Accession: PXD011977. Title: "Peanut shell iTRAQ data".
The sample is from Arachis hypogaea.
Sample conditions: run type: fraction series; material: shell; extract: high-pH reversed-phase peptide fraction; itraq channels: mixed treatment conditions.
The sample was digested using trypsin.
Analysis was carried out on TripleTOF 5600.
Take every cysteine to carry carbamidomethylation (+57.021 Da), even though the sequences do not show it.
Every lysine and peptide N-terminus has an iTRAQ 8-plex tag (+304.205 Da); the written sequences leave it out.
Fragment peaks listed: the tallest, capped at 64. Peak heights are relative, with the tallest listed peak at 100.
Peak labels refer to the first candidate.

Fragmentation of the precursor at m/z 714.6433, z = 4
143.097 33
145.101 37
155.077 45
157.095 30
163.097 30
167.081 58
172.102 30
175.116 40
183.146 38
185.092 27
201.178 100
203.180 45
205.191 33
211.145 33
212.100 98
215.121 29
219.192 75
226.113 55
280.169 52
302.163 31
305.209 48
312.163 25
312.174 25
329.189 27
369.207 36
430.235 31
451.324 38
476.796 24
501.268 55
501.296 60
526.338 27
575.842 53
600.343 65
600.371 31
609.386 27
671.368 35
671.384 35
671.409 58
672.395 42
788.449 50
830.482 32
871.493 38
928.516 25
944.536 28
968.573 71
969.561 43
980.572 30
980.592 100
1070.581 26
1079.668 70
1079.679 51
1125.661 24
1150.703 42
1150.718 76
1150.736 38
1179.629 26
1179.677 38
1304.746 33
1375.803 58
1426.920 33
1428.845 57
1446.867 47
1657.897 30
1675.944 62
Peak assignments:
- y1, 175.116
- y3, 329.189
- y4, 430.235
- y5, 501.268
- y6, 600.343
- y7, 671.384
- y9, 871.493
- y12, 1179.629
- b3, 980.592
- b4, 1079.668
- b5, 1150.703
- b5^2, 575.842
- b7, 1304.746
- b8, 1375.803
- b9, 1446.867
- b10^2, 788.449
- b13^2, 944.536
- y3-17, 312.163
- b9-18, 1428.845
- intact tag, 305.209
Plausible peptides:
1. KNEVAPGAAETPNPSLAVATPGR, 99%
PTMs: only the fixed ones
Chemical formula: C110[13C]14H207N35[15N]2O39
Monoisotopic mass: 2854.5762 Da
Share of listed intensity explained: 33%
Cleavages seen: 16 of 22
From protein: H15 domain-containing protein (Ahy_B05g075290, A0A444Z0V8)
Location: 210-232
Species: Arachis hypogaea
Order not shown by the fragments: K1-E3, P6-G7, P12-N13, S15-L16, P21-G22